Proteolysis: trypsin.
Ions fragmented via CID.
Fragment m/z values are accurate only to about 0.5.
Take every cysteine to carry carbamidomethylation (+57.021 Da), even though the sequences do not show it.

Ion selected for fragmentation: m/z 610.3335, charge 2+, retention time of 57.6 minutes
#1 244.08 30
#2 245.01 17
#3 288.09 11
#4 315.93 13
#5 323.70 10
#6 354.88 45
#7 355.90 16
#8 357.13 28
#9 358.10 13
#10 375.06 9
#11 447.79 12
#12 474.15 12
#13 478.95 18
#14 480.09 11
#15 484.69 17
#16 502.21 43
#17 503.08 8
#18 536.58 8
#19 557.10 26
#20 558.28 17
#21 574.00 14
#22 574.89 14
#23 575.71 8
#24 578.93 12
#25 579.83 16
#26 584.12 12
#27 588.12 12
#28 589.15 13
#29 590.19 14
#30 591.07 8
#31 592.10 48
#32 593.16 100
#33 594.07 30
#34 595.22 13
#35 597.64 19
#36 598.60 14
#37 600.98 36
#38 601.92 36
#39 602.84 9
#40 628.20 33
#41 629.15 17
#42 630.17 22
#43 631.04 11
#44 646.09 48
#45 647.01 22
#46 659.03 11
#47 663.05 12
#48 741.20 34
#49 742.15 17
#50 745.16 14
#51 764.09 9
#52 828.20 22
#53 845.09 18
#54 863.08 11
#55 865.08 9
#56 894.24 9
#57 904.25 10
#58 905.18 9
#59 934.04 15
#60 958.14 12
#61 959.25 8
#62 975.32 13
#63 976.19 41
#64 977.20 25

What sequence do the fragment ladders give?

Precursor at m/z 610.3335 and 2+, hence neutral mass 1218.652 Da.

We read the y series from the C-terminus, starting from water plus a proton (19.018):
y2 244.08: +225.06 = a gap that could be K/Q + P
y3 357.13: +113.05 = L/I
y5 557.10: +199.97 = a gap that could be A + E, or L/I + S, or T + V
y6 628.20: +71.10 = A
y7 741.20: +113.00 = L/I
y8 904.25: +163.05 = Y
y9 975.32: +71.07 = A
Beyond the last y ion, up to the whole peptide (MH+): 244.34 = a gap that could be D + E, or F + P, or L/I + M, or M(+15.99) + P

Stepping through the b ions from the N-terminus, beginning from a proton (1.007):
b? 315.93: +314.92 = a gap that could be E + W
b? 478.95: +163.02 = Y
b? 592.10: +113.15 = L/I
b? 663.05: +70.95 = A
b? 764.09: +101.04 = T
b? 863.08: +98.99 = V
b? 976.19: +113.11 = L/I
Spacing between the final b ion and MH+ minus water: 225.46 = a gap that could be K/Q + P

Together the steps give [gap 244.34]AYLATVL[gap 225.06], with each open stretch written as its mass. Each L may be isoleucine.

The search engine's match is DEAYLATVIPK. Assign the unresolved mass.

244.34 = DE (calculated 244.070)
225.06 = PK (calculated 225.148)
The whole peptide comes to 1218.650 Da, against 1218.652 measured.

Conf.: very high, 99%
Assigned peaks: 244.08 (y2), 315.93 (b3), 357.13 (y3), 478.95 (b4), 557.10 (y5), 574.00 (b5-H2O), 592.10 (b5), 600.98 (precursor-H2O^2), 628.20 (y6), 629.15 (y6 13C), 663.05 (b6), 741.20 (y7), 742.15 (y7 13C), 764.09 (b7), 863.08 (b8), 904.25 (y8), 975.32 (y9), 976.19 (b9), 977.20 (b9 13C)